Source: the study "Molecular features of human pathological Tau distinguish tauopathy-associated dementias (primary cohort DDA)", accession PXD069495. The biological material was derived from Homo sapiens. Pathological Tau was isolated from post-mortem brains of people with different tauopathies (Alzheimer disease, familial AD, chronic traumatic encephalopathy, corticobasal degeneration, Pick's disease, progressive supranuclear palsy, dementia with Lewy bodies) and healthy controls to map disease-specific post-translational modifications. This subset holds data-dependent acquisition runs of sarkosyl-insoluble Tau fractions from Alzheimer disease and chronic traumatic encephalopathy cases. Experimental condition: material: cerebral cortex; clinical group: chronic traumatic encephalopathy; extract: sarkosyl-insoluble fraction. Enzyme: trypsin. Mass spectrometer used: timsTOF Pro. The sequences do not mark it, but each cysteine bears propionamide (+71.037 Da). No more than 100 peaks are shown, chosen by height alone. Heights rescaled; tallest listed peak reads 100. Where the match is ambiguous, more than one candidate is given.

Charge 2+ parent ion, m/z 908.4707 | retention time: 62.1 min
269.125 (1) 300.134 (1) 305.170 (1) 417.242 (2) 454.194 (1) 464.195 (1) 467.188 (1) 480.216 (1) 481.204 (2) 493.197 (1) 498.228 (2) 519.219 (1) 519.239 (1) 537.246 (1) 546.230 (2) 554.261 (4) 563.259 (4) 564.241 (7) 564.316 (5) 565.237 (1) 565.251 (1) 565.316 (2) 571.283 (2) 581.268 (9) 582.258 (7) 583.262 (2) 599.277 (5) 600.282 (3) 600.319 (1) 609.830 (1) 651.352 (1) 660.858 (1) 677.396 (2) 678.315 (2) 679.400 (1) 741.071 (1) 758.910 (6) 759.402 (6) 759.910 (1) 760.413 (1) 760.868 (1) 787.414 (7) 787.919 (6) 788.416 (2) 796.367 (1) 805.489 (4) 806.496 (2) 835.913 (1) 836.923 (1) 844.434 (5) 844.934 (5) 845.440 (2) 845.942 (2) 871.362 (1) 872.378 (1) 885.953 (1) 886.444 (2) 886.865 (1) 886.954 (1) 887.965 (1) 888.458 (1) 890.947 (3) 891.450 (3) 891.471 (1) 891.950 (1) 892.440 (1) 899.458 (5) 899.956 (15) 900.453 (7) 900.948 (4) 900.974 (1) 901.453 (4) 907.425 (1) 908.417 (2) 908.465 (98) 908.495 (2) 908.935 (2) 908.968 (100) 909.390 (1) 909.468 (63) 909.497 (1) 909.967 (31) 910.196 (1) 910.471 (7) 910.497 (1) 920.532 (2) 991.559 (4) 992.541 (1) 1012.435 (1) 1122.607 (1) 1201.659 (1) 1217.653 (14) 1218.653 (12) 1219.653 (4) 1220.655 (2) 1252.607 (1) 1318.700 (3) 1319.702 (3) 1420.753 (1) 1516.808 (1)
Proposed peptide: GANGPTTPEADKIFLER
Reliability: high
Alternatives: none close
Molecular formula: C79H126N22O27 | Mass error: +5.8 ppm | Share of listed intensity explained: 85% | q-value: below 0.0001 | Precursor neutral mass: 1814.927 Da | Order not shown by the fragments: G1-A2, P5-T6, P8-E9, L15-R17
Interpreted peaks:
417.24 y3
564.32 y4
677.40 y5
805.49 y6
920.53 y7
991.56 y8
1217.65 y10
1318.70 y11
1516.81 y13
758.91 y13++
787.41 y14++
844.43 y15++
300.13 b4
498.23 b6
599.28 b7
1252.61 b13
600.32 y10-H2O++
651.35 y11-NH3++
835.91 y15-NH3++
480.22 b6-H2O
481.20 b6-NH3
581.27 b7-H2O
582.26 b7-NH3
678.32 b8-H2O
571.28 a7
899.46 parent-H2O++
899.96 parent-NH3++
908.47 parent++
269.13 int NGP
565.32 y4 iso1
583.26 b7-NH3 iso1
600.28 b7 iso1
787.92 y14++ iso1
788.42 y14++ iso2
806.50 y6 iso1
844.93 y15++ iso1
845.44 y15++ iso2
845.94 y15++ iso3
900.45 parent-NH3++ iso1
900.95 parent-NH3++ iso2
901.45 parent-NH3++ iso3
908.97 parent++ iso1
909.47 parent++ iso2
909.97 parent++ iso3
1218.65 y10 iso1
1219.65 y10 iso2
1220.66 y10 iso3
1319.70 y11 iso1